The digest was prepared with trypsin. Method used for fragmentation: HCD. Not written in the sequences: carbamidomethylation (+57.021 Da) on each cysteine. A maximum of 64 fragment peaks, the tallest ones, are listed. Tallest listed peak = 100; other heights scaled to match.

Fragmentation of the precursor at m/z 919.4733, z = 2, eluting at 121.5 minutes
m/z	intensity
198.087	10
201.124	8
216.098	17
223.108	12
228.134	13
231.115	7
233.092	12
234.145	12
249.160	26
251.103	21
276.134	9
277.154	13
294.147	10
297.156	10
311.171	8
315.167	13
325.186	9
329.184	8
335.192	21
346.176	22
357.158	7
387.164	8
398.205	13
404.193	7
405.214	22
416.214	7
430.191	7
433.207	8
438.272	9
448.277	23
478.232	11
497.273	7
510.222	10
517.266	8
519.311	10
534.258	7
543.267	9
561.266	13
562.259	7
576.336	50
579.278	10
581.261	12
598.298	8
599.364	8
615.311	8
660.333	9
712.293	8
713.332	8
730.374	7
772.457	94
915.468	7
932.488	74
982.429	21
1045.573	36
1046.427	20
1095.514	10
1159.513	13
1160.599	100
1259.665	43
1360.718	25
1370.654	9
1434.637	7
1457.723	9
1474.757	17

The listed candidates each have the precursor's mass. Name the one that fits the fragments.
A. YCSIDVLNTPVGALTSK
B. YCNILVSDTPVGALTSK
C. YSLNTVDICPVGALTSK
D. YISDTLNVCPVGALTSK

C, sequence YSLNTVDICPVGALTSK. The b and y ions that match come to 6 for A, 6 for B, 15 for C and 9 for D.

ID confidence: high
Fragment ions:
198.087: int. NT-H2O
201.124: int. SL
216.098: int. NT
223.108: a2
228.134: int. LN
233.092: b2-H2O
234.145: y2
251.103: b2
297.156: int. SLN-H2O
311.171: int. LNT-H2O
315.167: int. SLN
325.186: int. PVGA
329.184: int. LNT
335.192: y3
346.176: b3-H2O
357.158: int. CPV
416.214: int. SLNT
430.191: int. NTVD
438.272: int. PVGAL
448.277: y4
478.232: b4
519.311: y5
561.266: b5-H2O
576.336: y6
579.278: b5
660.333: b6-H2O
772.457: y8
915.468: y9-NH3
932.488: y9
1045.573: y10
1160.599: y11
1259.665: y12
1360.718: y13
1457.723: y14-NH3
1474.757: y14
Apparently also in the isolation window: YIQFQIGNYMATDM[Oxidation]K (2+), giving b2 277.154, y2 294.147, b3 405.214, y4 510.222, y5 581.261, y9 1046.427, y10 1159.513, y12 1434.637